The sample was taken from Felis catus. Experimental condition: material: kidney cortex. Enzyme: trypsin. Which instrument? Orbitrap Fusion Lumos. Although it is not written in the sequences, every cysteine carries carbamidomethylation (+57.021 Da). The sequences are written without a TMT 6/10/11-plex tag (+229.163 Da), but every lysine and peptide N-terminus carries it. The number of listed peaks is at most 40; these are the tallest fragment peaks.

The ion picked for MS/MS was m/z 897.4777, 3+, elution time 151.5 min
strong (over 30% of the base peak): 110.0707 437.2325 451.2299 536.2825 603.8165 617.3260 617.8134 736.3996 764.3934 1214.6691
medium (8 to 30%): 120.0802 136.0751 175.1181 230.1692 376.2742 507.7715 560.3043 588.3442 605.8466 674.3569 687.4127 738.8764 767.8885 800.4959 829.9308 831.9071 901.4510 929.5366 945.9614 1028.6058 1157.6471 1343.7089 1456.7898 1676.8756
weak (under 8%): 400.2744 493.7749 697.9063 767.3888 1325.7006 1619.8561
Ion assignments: b5 (764.3934), b6++ (451.2299), b8++ (536.2825), H immonium (110.0707), y12 (1214.6691), b9++ (617.8134), b4 (617.3260), a5 (736.3996), y13 (1343.7089), y9 (929.5366), y10 (1028.6058), b13++ (831.9071), b7++ (507.7715), cleaved tag (230.1692), b6 (901.4510), y8 (800.4959), y14 (1456.7898), y6 (588.3442), b11++ (738.8764), y16 (1676.8756), y7 (687.4127), b10++ (674.3569), F immonium (120.0802), Y immonium (136.0751), y1 (175.1181), b12++ 13C (767.8885), y11 (1157.6471), y16-H2O++ (829.9308), b15++ (945.9614), b3 (560.3043), b12++ (767.3888), y15 (1619.8561), y13-H2O (1325.7006), b2 (400.2744)
Ranked matches:
1) AVCGFHLGYLEGEVELVSGVVAR (prob. 0.99)
Formula: C118[13C]4H193N30[15N]O35S
Error: +0.4 ppm
Matched intensity: 86%
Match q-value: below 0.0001
Measured neutral mass: 2689.411 Da
Order taken from the database: A1-V2, S18-A22